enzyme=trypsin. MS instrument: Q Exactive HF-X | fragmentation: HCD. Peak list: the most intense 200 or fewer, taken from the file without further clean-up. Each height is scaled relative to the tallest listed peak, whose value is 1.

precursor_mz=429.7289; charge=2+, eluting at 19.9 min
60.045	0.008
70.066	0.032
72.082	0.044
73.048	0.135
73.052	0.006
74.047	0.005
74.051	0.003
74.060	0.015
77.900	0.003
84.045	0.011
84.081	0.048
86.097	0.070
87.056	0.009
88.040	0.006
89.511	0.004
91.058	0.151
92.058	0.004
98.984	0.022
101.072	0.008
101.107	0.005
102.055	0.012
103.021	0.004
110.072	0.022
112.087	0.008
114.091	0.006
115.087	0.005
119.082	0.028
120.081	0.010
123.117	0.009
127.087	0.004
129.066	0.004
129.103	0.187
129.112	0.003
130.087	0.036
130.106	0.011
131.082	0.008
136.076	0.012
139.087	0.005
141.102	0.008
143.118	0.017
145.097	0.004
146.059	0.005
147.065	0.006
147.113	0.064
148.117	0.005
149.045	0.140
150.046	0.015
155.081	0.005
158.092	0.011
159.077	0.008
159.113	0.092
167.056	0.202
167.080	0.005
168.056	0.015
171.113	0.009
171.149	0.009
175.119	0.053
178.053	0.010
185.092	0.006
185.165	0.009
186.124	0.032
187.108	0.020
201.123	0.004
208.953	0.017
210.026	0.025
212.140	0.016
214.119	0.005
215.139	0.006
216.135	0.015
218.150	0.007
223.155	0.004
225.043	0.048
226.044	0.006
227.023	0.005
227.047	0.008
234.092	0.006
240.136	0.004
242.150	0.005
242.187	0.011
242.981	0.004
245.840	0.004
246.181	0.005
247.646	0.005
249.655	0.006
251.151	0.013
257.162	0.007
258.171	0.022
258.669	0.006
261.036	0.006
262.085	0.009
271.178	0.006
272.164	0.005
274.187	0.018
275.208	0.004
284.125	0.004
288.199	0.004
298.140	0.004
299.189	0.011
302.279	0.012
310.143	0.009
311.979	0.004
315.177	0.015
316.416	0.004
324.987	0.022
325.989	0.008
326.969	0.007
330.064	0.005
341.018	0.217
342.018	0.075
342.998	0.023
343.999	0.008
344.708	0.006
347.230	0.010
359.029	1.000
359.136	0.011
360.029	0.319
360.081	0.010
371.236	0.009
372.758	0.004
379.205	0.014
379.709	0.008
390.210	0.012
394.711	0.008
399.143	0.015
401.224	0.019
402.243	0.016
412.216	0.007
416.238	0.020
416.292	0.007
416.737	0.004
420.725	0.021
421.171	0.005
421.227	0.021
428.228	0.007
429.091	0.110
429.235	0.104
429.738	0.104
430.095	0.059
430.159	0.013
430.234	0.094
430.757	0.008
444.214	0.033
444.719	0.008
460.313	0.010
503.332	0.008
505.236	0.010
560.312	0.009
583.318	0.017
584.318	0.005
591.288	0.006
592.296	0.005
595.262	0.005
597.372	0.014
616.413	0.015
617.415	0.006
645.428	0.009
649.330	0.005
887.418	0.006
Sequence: TC[Carbamidomethyl]HITVK - good, 90%
Monoisotopic mass: 857.4429 Da | Share of listed intensity explained: 14% | Backbone bonds with an ion: 6 of 6 | Observed mass: 857.443 Da
Peak annotations:
imm V	72.082
a1	74.060
imm K-NH3	84.081
imm L/I	86.097
imm K	101.107
imm H	110.072
y1-H2O	129.103
y1-NH3	130.087
y1-H2O iso1	130.106
y1	147.113
y1 iso1	148.117
a2	234.092
y2	246.181
b2	262.085
b5-H2O²⁺	298.140
y5²⁺	299.189
y3	347.230
y6²⁺	379.205
y6²⁺ iso1	379.709
b3	399.143
parent-H2O²⁺	420.725
parent-H2O²⁺ iso1	421.227
y4	460.313
b5-H2O	595.262
y5	597.372